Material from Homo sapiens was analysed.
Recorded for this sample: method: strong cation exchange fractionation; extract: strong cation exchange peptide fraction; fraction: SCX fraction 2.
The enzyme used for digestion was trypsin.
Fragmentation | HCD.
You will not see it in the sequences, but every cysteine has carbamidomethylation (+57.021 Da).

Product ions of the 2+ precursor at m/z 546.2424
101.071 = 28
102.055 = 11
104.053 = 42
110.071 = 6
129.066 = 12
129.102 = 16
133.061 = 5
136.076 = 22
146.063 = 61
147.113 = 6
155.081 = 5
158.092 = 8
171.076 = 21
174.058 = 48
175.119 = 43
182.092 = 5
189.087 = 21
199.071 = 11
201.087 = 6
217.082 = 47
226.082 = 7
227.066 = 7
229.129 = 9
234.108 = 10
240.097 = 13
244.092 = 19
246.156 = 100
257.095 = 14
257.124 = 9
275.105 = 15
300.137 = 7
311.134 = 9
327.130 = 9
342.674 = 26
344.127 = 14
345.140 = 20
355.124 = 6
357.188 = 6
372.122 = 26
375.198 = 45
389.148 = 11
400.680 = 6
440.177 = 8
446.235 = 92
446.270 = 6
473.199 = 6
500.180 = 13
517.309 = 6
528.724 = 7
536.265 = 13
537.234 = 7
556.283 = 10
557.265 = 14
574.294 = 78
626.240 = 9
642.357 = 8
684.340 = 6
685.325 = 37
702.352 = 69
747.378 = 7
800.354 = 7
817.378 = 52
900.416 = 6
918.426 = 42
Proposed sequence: (+42.01)-MTDQQAEAR, 0.99
Calculated mass: 1090.4713 Da
Explained intensity: 81%
Cleavages seen: 8 of 8
Protein: Troponin C, skeletal muscle (TNNC2, P02585)
Species: Homo sapiens
Precursor neutral mass: 1090.470 Da
Order not shown by the fragments: none
Peaks accounted for:
* 101.071 = imm. Q
* 102.055 = imm. E
* 104.053 = imm. M
* 146.063 = a1
* 158.092 = y1-NH3
* 174.058 = b1
* 175.119 = y1
* 189.087 = int. TD-CO
* 199.071 = int. TD-H2O
* 201.087 = int. AE
* 217.082 = int. TD
* 229.129 = y2-NH3
* 244.092 = int. DQ
* 246.156 = y2
* 257.095 = b2-H2O
* 257.124 = int. QQ
* 275.105 = b2
* 327.130 = int. TDQ-H2O
* 342.674 = y6-H2O++
* 345.140 = int. TDQ
* 357.188 = y3-H2O
* 372.122 = b3-H2O
* 375.198 = y3
* 400.680 = y7-NH3++
* 446.235 = y4
* 473.199 = int. TDQQ
* 500.180 = b4-H2O
* 537.234 = precursor-H2O++
* 556.283 = y5-H2O
* 557.265 = y5-NH3
* 574.294 = y5
* 684.340 = y6-H2O
* 685.325 = y6-NH3
* 702.352 = y6
* 800.354 = y7-NH3
* 817.378 = y7
* 900.416 = y8-H2O
* 918.426 = y8